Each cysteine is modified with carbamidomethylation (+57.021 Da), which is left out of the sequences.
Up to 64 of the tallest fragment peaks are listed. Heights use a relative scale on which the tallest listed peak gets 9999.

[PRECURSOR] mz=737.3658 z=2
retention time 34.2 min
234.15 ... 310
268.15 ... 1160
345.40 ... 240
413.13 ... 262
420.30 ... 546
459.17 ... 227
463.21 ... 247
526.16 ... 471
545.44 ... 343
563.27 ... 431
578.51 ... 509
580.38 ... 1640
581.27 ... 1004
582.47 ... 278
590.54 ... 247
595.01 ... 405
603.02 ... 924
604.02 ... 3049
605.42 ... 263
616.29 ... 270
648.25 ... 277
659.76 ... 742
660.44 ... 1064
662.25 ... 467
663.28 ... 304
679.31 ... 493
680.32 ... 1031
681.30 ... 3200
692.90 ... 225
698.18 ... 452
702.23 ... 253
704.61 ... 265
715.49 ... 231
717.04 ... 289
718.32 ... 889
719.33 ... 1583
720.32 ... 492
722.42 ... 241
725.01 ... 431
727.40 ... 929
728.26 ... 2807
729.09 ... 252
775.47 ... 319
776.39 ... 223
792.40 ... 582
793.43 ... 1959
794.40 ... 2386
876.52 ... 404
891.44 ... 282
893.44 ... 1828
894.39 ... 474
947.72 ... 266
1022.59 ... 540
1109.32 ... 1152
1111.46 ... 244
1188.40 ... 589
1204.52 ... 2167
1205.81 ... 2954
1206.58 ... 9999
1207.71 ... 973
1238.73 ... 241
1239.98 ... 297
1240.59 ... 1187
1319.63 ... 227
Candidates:
1) PGLPSEVITCGESK, probability 99%
Elemental formula: C62H104N16O23S | Precursor error: -0.7 ppm | Cleavages seen: 11 of 13 | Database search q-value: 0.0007 | Specificity: one end was not made by the enzyme | Stretches of unproven order: P1-G2, S13-K14
Peak annotations:
  234.15 y2
  420.30 y4
  580.38 y5
  681.30 y6
  794.40 y7
  893.44 y8
  1022.59 y9
  1109.32 y10
  1206.58 y11
  604.02 y11^2
  1319.63 y12
  660.44 y12^2
  268.15 b3
  581.27 b6
  680.32 b7
  793.43 b8
  1111.46 b11
  1240.59 b12
  775.47 b8-18
  876.52 b9-18
  728.26 precursor-18^2
  1207.71 y11+i

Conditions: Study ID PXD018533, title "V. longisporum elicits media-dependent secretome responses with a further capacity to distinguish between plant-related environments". The biological source of the sample is Verticillium longisporum. The study compares the secreted proteins (exoproteome) of the vascular plant pathogen Verticillium longisporum grown in different media, including non-plant media, pectin-rich simulated xylem medium and xylem sap extracted from Brassica napus. Pre-grown mycelium was shifted into each medium for four days, and supernatant proteins were analysed by gel-based label-free LC-MS/MS. The sample: strain: Vl43; material: culture supernatant (exoproteome); medium: simulated xylem medium; time: 4 days in test medium after 4 days pre-culture. Proteins were proteolysed with trypsin. MS instrument: LTQ Orbitrap Velos | fragmentation: CID. Low-resolution MS/MS; allow 0.5 m/z on fragment masses.